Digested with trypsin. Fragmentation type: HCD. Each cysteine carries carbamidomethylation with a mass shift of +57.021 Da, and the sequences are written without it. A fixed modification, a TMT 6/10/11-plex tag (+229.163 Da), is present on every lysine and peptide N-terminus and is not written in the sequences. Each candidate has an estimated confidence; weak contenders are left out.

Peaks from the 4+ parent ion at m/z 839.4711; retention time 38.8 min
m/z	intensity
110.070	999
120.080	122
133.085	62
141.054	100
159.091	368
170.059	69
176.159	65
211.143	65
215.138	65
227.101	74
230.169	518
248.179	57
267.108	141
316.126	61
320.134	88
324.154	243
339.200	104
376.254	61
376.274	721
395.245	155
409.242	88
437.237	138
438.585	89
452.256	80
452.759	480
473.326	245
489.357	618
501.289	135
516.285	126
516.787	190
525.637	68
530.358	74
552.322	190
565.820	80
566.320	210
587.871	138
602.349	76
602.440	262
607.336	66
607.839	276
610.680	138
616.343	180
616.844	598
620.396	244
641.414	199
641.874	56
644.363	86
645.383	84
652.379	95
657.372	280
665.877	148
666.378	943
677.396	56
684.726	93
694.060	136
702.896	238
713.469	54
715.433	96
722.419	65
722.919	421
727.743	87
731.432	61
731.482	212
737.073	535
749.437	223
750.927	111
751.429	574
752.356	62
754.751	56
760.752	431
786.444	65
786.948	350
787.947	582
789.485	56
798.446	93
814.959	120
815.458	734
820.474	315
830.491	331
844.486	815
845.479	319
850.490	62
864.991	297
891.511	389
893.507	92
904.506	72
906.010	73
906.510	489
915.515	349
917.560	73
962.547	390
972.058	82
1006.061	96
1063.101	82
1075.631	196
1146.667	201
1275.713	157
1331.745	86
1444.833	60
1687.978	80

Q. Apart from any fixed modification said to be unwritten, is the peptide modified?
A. None.

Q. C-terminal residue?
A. K (lysine).

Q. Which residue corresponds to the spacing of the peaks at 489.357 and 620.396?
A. Subtraction gives 131.039, which matches the residue mass of methionine (M) (131.040).

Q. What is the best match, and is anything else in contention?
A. SKDDQVTVIGAGVTLHEALAAAEMLK (confidence 0.99)

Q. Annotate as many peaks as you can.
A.
- 110.070: imm. H
- 666.378: b8²⁺
- 815.458: b12²⁺
- 376.274: y1
- 489.357: y2
- 616.844: b7²⁺
- 751.429: b10²⁺
- 737.073: b17³⁺
- 230.169: whole tag
- 906.510: b14-H2O²⁺
- 452.759: b4²⁺
- 760.752: b18³⁺
- 722.919: b9²⁺
- 962.547: y7
- 891.511: y6
- 786.948: b11²⁺
- 915.515: b14²⁺
- 820.474: y5
- 864.991: b13²⁺
- 657.372: b8-H2O²⁺
- 607.839: b7-H2O²⁺
- 620.396: y3
- 749.437: y4
- 566.320: b6²⁺
- 1146.667: y9
- 1075.631: y8
- 516.787: b5²⁺
- 1275.713: y10
- 395.245: b3²⁺
- 267.108: internal-HE
- 694.060: b16³⁺
- 798.446: b19³⁺
- 1331.745: b8
- 972.058: b15²⁺
- 904.506: b4
- 215.138: internal-TL
- 731.432: y4-H2O
- 1444.833: b9
- 789.485: b3

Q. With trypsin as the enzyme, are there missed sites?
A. The number of missed sites is 1: after K2.

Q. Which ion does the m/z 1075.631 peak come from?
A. The signal at m/z 1075.631 is annotated y8: the last 8 residues (LAAAEMLK), charge 1+.